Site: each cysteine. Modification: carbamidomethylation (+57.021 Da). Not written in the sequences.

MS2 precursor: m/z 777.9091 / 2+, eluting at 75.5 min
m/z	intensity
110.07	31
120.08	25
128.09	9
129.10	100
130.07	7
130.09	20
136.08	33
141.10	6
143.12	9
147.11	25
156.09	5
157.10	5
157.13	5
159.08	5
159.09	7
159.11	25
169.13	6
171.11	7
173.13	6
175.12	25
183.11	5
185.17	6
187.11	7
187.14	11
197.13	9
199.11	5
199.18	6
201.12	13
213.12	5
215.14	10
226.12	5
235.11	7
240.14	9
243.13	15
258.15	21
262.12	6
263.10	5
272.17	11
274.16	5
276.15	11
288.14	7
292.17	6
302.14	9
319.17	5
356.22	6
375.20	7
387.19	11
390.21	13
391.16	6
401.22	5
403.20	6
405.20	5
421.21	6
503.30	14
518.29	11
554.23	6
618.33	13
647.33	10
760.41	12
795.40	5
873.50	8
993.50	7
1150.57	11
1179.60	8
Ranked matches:
1) KYENFIIELEEK, 99%
Mods: none
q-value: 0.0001
Protein match: Hemerythrin HHE cation binding domain protein (KsCSTR_40340, Q1Q7N9)
Residues: 247-258
Precursor neutral mass: 1553.804 Da
Fragment ions: {"120.08": "immonium F", "129.10": "y1-H2O", "130.09": "y1-NH3", "136.08": "immonium Y", "147.11": "y1", "258.15": "y2-H2O", "274.16": "b2-H2O", "276.15": "y2", "292.17": "b2", "356.22": "internal IIE", "375.20": "internal NFI", "387.19": "y3-H2O", "391.16": "internal ENF", "403.20": "b3-H2O", "405.20": "y3", "421.21": "b3", "518.29": "y4", "554.23": "internal YENF", "647.33": "y5", "760.41": "y6", "795.40": "b6", "873.50": "y7"}

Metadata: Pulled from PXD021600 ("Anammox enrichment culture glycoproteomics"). Organisms in this study: Candidatus Kuenenia stuttgartensis and Candidatus Brocadia sapporoensis. Recorded for this sample: material: enrichment culture biomass. Proteins were digested with trypsin. Peptides were fragmented with HCD and the spectra were recorded on Q Exactive.